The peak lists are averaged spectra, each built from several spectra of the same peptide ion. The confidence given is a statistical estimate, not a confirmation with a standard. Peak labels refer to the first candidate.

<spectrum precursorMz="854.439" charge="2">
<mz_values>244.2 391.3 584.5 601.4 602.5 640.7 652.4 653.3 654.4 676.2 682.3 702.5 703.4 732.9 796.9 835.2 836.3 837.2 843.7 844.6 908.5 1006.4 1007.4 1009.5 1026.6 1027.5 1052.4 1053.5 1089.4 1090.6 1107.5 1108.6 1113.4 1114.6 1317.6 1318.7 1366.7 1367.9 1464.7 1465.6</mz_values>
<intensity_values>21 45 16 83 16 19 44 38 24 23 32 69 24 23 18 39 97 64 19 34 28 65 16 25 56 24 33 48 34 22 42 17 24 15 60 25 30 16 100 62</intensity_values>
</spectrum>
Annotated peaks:
244.2,y2
391.3,y3
584.5,b6-H3PO4
601.4,y5
602.5,y5 13C
682.3,b6
702.5,y6
703.4,y6 13C
732.9,b13++ or b14-H3PO4++
908.5,b9-H3PO4
1006.4,b9
1007.4,b9 13C
1009.5,b10-H3PO4 or y9-NH3
1026.6,y9
1027.5,y9 13C
1089.4,b10-H2O
1090.6,b10-H2O 13C
1107.5,b10
1108.6,b10 13C
1317.6,b12
1318.7,b12 13C
1366.7,b13-H3PO4
1464.7,b13
1465.6,b13 13C
Likeliest peptide: VKSLSS[+79.9663]PNITPIFPQ [40%]; VKSLS[+79.9663]SPNITPIFPQ [25%]; VKS[+79.9663]LSSPNITPIFPQ [25%]
These differ only in where the modification sits.

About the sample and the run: The biological material was derived from Plasmodium falciparum. Peptide fragmentation: CID. Fragment tolerance: 0.5 m/z.